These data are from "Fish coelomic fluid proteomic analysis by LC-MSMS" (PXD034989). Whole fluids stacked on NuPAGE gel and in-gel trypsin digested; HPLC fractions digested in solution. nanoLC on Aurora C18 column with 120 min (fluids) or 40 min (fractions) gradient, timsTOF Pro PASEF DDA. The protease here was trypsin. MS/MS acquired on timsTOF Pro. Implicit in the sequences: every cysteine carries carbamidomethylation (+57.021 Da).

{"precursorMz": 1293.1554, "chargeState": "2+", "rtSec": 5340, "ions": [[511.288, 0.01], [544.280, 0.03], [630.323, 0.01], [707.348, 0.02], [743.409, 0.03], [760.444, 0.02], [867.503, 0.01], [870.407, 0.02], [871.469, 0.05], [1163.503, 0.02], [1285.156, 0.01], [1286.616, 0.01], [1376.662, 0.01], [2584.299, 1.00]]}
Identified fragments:
- y5, 544.280
- y6 +Y, 707.348
- y7 +Y, 870.407
- y11, 1376.662
- b6, 630.323
- b7 +L, 743.409
- b8 +Q, 871.469
Peptide: M(+15.99)LNVGVLQPAAVTIYEYYSPNAR, 90%
Calculated mass: 2584.2996 Da
Mass error: -1.3 ppm
Explained intensity: 13%
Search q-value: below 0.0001